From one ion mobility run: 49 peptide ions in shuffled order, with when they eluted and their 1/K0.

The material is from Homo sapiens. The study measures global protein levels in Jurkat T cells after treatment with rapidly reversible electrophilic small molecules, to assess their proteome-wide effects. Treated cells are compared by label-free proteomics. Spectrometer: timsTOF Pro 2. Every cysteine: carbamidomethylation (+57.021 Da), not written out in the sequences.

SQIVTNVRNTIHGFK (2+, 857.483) RT 27.6 min; 1/K0 = 1.142
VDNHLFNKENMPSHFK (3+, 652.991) RT 24.8 min; 1/K0 = 0.892
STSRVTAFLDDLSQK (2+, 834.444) RT 35.6 min; 1/K0 = 1.093
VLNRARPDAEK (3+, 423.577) RT 12.7 min; 1/K0 = 0.771
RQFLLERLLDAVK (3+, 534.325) RT 42.1 min; 1/K0 = 0.837
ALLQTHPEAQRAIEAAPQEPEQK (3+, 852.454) RT 25.1 min; 1/K0 = 1.003
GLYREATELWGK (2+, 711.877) RT 31.9 min; 1/K0 = 1.013
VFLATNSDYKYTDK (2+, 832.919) RT 26.7 min; 1/K0 = 1.129
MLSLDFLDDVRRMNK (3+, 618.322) RT 41.3 min; 1/K0 = 0.863
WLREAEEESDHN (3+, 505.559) RT 21.2 min; 1/K0 = 0.780
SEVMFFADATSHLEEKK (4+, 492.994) RT 34.3 min; 1/K0 = 0.780
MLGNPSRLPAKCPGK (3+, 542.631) RT 20.3 min; 1/K0 = 0.866
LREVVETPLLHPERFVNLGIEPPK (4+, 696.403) RT 38.5 min; 1/K0 = 1.029
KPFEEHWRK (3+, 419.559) RT 16.7 min; 1/K0 = 0.724
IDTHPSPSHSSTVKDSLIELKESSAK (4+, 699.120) RT 24.9 min; 1/K0 = 0.947
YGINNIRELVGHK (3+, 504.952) RT 30.4 min; 1/K0 = 0.778
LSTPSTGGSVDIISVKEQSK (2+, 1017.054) RT 28.6 min; 1/K0 = 1.264
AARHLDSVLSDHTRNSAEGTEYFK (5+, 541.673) RT 24.8 min; 1/K0 = 0.901
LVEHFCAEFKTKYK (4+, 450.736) RT 24.6 min; 1/K0 = 0.740
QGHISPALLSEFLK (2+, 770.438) RT 40.8 min; 1/K0 = 1.052
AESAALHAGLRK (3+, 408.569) RT 16.5 min; 1/K0 = 0.724
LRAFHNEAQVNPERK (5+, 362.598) RT 17.4 min; 1/K0 = 0.709
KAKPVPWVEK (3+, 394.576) RT 20.1 min; 1/K0 = 0.733
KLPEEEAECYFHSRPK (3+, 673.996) RT 25.4 min; 1/K0 = 0.909
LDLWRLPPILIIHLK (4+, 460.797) RT 49.0 min; 1/K0 = 0.801
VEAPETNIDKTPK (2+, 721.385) RT 20.2 min; 1/K0 = 1.031
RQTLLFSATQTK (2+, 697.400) RT 26.5 min; 1/K0 = 1.012
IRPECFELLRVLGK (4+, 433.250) RT 38.0 min; 1/K0 = 0.729
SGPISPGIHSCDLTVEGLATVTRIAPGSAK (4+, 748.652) RT 38.3 min; 1/K0 = 1.059
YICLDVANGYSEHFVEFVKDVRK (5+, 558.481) RT 41.2 min; 1/K0 = 0.805
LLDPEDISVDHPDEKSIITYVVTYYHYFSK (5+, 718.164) RT 50.4 min; 1/K0 = 0.970
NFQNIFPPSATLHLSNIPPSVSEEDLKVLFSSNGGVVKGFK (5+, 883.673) RT 46.8 min; 1/K0 = 1.110
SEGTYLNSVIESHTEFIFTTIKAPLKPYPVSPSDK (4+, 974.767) RT 45.5 min; 1/K0 = 1.025
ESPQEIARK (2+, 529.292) RT 15.3 min; 1/K0 = 0.833
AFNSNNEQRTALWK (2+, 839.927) RT 25.5 min; 1/K0 = 1.085
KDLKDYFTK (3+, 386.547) RT 25.8 min; 1/K0 = 0.715
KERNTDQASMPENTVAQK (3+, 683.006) RT 16.9 min; 1/K0 = 0.839
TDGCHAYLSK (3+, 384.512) RT 16.6 min; 1/K0 = 0.727
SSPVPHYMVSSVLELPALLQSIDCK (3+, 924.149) RT 51.9 min; 1/K0 = 0.999
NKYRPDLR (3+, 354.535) RT 15.4 min; 1/K0 = 0.710
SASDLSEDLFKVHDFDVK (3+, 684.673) RT 37.0 min; 1/K0 = 0.929
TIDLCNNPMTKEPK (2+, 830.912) RT 27.0 min; 1/K0 = 1.127
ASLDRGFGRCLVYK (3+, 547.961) RT 27.0 min; 1/K0 = 0.844
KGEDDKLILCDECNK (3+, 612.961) RT 22.6 min; 1/K0 = 0.846
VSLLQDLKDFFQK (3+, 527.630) RT 48.9 min; 1/K0 = 0.819
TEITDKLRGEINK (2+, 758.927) RT 25.2 min; 1/K0 = 1.027
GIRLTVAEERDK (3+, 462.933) RT 21.2 min; 1/K0 = 0.793
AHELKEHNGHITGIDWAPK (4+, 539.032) RT 23.6 min; 1/K0 = 0.893
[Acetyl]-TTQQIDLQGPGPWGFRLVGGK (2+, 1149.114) RT 44.3 min; 1/K0 = 1.263